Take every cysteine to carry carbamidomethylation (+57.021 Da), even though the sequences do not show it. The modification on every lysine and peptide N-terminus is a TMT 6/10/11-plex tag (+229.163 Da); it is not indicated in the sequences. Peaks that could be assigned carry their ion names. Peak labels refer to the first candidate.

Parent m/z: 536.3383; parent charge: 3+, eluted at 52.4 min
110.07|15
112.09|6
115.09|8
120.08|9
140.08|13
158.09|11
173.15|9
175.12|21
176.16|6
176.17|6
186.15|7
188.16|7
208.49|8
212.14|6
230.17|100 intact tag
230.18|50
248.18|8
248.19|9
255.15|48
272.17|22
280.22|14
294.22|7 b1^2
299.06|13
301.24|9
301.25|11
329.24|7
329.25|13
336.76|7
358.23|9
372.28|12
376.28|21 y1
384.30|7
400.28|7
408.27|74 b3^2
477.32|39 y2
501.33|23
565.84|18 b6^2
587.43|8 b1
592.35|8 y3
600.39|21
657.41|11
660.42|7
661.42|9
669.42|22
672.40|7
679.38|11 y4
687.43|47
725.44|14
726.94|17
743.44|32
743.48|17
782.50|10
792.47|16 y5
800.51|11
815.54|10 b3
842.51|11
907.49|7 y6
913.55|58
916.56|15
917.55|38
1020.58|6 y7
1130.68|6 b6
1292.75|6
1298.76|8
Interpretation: KLDLSDTK (secure, 99%)
Modified residues: only the fixed ones | Theoretical neutral mass: 1605.9910 Da | Share of listed intensity explained: 30% | Bond coverage: 7 of 7 | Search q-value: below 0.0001 | Order not shown by the fragments: none

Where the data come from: Sample species: Homo sapiens. Recorded for this sample: run type: fraction series; material: cells; fraction: 6. The protease used was trypsin. MS instrument: Q Exactive HF | fragmentation: HCD.